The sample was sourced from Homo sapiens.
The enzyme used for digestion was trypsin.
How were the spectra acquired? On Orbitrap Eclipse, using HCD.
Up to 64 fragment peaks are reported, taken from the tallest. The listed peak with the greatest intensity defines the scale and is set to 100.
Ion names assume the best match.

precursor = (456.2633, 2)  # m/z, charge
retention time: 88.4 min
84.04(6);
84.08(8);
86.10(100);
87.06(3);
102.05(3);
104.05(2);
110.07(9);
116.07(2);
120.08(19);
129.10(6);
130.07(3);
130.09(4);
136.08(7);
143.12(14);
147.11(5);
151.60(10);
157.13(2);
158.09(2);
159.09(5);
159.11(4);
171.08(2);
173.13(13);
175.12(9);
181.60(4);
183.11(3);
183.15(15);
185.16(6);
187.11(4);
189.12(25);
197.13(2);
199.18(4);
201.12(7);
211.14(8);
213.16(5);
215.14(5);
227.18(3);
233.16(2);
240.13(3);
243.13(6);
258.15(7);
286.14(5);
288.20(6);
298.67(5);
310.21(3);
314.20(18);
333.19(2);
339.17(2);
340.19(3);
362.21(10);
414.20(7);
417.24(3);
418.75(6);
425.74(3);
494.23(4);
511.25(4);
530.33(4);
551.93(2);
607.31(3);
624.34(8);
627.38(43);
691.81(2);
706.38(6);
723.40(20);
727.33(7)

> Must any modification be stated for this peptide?
None.

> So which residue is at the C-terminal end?
G (glycine).

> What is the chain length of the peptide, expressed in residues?
9 residues long.

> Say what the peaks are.
- 86.10: immonium L/I
- 189.12: y2+
- 723.40: b7+
- 624.34: b6+
- 414.20: b4+
- 243.13: b2+
- 706.38: b7-NH3+
- 84.04: immonium E-H2O
- 215.14: a2+
- 494.23: b5-NH3+
- 511.25: b5+
- 607.31: b6-NH3+
- 102.05: immonium E
- 87.06: immonium N
- 310.21: int PIV

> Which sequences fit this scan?
LEGNPIVLG, probability 98%

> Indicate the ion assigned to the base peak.
The ion immonium L/I gives the peak at m/z 86.10; it corresponds to the immonium ion of leucine or isoleucine.

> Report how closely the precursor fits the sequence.
That is an error of -0.4 ppm, since the calculated m/z is 456.2635.

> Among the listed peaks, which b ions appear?
b2, b4, b5, b6 and b7.